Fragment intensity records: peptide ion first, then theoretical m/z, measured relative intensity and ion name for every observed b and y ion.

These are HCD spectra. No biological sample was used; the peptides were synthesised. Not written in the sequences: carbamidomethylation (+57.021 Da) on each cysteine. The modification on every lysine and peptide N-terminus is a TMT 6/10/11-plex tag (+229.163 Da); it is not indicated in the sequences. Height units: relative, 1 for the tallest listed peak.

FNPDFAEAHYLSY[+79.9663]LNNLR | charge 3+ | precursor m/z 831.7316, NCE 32
```
[175.119] 0.24 = y1
[288.203] 0.10 = y2
[377.239] 0.09 = b1
[402.246] 0.07 = y3
[491.282] 0.28 = b2
[516.289] 0.11 = y4
[618.295] 0.04 = y9 2+
[629.373] 0.10 = y5
[629.806] 0.97 = b9 2+
[686.824] 0.36 = y10 2+
[703.361] 0.63 = b4
[711.338] 0.49 = b10 2+
[722.343] 0.20 = y11 2+
[767.880] 0.24 = b11 2+
[786.864] 0.04 = y12 2+
[811.396] 0.08 = b12 2+
[850.430] 0.27 = b5
[872.403] 0.13 = y6
[895.917] 0.11 = y14 2+
[921.467] 0.25 = b6
[932.911] 0.06 = b13 2+
[959.435] 0.68 = y7
[989.453] 0.04 = b14 2+
[1001.957] 0.06 = y16 2+
[1046.474] 0.03 = b15 2+
[1050.509] 0.56 = b7
[1058.978] 0.03 = y17 2+
[1072.519] 0.81 = y8
[1103.496] 0.06 = b16 2+
[1121.547] 1.00 = b8
[1160.038] 0.04 = b17 2+
[1235.582] 0.69 = y9
[1258.605] 0.03 = b9
[1372.641] 0.15 = y10
```

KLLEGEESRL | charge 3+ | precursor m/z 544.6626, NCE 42
```
[132.102] 0.11 = y1
[288.203] 0.07 = y2
[294.218] 0.56 = b1 2+
[350.760] 0.63 = b2 2+
[375.235] 0.76 = y3
[407.302] 0.44 = b3 2+
[471.823] 0.58 = b4 2+
[500.334] 0.51 = b5 2+
[504.278] 0.17 = y4
[564.855] 1.00 = b6 2+
[587.428] 0.13 = b1
[629.376] 0.88 = b7 2+
[633.320] 0.04 = y5
[672.892] 0.32 = b8 2+
[690.342] 0.42 = y6
[700.512] 0.03 = b2
[819.384] 0.33 = y7
[932.468] 0.28 = y8
[1045.552] 0.17 = y9
```

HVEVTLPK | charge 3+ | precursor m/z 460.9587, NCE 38
```
[184.118] 0.02 = b1 2+
[233.652] 0.04 = b2 2+
[237.168] 0.26 = y2 2+
[298.174] 0.36 = b3 2+
[347.708] 0.09 = b4 2+
[367.229] 0.33 = b1
[376.276] 0.32 = y1
[398.232] 0.04 = b5 2+
[466.298] 0.19 = b2
[473.328] 1.00 = y2
[586.413] 0.03 = y3
[595.340] 0.33 = b3
[687.460] 0.02 = y4
[694.409] 0.08 = b4
[795.456] 0.05 = b5
```

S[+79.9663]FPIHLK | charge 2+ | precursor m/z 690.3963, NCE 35
```
[370.255] 0.01 = y4 2+
[376.276] 1.00 = y1
[397.169] 0.47 = b1
[418.781] 0.24 = y5 2+
[489.360] 0.82 = y2
[492.316] 0.06 = y6 2+
[544.237] 0.05 = b2
[626.419] 0.87 = y3
[739.503] 0.12 = y4
[754.374] 0.05 = b4
[836.556] 0.88 = y5
[891.433] 0.02 = b5
[983.624] 0.24 = y6
[1004.517] 0.02 = b6
```

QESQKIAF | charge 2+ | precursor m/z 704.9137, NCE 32
```
[358.229] 0.25 = b1
[487.271] 0.30 = b2
[530.314] 0.58 = b5 2+
[574.303] 0.09 = b3
[586.856] 0.88 = b6 2+
[622.374] 1.00 = b7 2+
[702.362] 0.16 = b4
[707.465] 0.11 = y4
[835.524] 0.07 = y5
[922.556] 0.34 = y6
[1051.599] 0.34 = y7
```

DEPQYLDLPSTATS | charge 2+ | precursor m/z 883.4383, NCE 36
```
[207.098] 0.10 = y2
[345.197] 0.13 = b1
[379.182] 0.01 = y4
[474.240] 0.44 = b2
[563.267] 0.17 = y6
[571.292] 0.05 = b3
[676.351] 0.01 = y7
[699.351] 0.60 = b4
[862.414] 0.34 = b5
[975.498] 0.12 = b6
[1090.525] 1.00 = b7
[1203.609] 0.28 = b8
```

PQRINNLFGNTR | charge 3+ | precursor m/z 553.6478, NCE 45
```
[175.119] 1.00 = y1
[276.167] 0.16 = y2
[306.195] 0.17 = b3 2+
[327.223] 0.03 = b1
[362.737] 0.02 = b4 2+
[390.210] 0.07 = y3
[419.758] 0.16 = b5 2+
[447.231] 0.52 = y4
[455.282] 0.41 = b2
[476.780] 0.54 = b6 2+
[533.322] 0.19 = b7 2+
[594.299] 0.30 = y5
[602.831] 0.03 = y10 2+
[606.856] 0.10 = b8 2+
[611.383] 0.04 = b3
[635.367] 0.10 = b9 2+
[692.388] 0.08 = b10 2+
[724.467] 0.02 = b4
[742.912] 0.11 = b11 2+
[838.510] 0.06 = b5
[952.553] 0.10 = b6
[1048.553] 0.19 = y9
```